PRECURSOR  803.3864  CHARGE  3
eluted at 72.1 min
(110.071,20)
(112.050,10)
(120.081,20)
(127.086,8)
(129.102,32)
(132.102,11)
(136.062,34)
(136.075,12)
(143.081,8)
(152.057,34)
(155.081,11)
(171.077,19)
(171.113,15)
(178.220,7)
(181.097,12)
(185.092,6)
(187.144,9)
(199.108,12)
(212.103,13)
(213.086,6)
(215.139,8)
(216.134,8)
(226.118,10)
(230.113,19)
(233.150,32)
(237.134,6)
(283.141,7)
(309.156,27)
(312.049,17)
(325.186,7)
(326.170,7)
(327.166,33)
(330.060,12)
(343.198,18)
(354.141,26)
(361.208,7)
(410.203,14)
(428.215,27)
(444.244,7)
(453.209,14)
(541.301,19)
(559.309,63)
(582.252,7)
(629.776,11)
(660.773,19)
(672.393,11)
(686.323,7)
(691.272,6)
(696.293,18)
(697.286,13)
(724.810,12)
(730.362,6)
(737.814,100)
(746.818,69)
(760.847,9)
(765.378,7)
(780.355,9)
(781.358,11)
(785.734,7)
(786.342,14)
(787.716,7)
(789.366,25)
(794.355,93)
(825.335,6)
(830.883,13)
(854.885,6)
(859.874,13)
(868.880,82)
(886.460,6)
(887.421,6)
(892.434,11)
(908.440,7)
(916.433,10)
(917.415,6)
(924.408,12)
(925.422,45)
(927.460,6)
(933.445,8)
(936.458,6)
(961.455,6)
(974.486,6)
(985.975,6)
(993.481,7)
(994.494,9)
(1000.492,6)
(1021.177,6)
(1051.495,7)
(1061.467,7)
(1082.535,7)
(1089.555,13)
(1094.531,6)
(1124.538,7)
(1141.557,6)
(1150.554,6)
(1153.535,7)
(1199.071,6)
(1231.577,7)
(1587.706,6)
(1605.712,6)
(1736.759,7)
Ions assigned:
132.10	y1 +I
233.15	y2 +T
361.21	y3 +Q
559.31	y5 +PT
672.39	y6 +L
354.14	b3 +SEH
453.21	b4 +V
582.25	b5 +E
697.29	b6 +D
825.34	b8 +AG
924.41	b9 +V
1061.47	b10 +H
660.77	b13++ +SGD
696.29	b14++ +A
746.82	b15++ +T
1605.71	b16 +L
1736.76	b17 +M
868.88	b17++
925.42	b18++ +L
215.14	y2-H2O
343.20	y3-H2O
444.24	y4-H2O
541.30	y5-H2O
737.81	b15-H2O++
1587.71	b16-H2O
794.36	b16-H2O++
859.87	b17-H2O++
171.11	internal-PT-CO
181.10	internal-PT-H2O
199.11	internal-PT
212.10	internal-TQ-H2O
230.11	internal-TQ
237.13	internal-HV
309.16	internal-PTQ-H2O
327.17	internal-PTQ
428.22	internal-PTQT
110.07	Imm-H
What it could be:
  SEHVEDAGVHSGDATLMLPTQTI, probability 99%
Chemical formula: C101H162N28O38S
Calculated mass: 2407.1326 Da
Share of listed intensity explained: 59%
Backbone bonds with an ion: 16 of 22
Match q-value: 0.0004
Protein: Carbamoyl-phosphate synthase [ammonia], mitochondrial (CPS1, P31327)

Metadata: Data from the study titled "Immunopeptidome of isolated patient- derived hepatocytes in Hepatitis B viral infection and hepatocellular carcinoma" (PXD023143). The sample derives from Homo sapiens. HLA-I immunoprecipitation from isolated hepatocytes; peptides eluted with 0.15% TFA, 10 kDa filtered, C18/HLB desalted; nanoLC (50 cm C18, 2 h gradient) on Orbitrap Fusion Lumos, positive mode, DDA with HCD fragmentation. Sample conditions: extract: HLA-I bound peptides (immunoprecipitation). Keep in mind that nobody digested this sample with a protease before measuring it. Spectra were acquired by HCD fragmentation; the instrument was Orbitrap Fusion Lumos.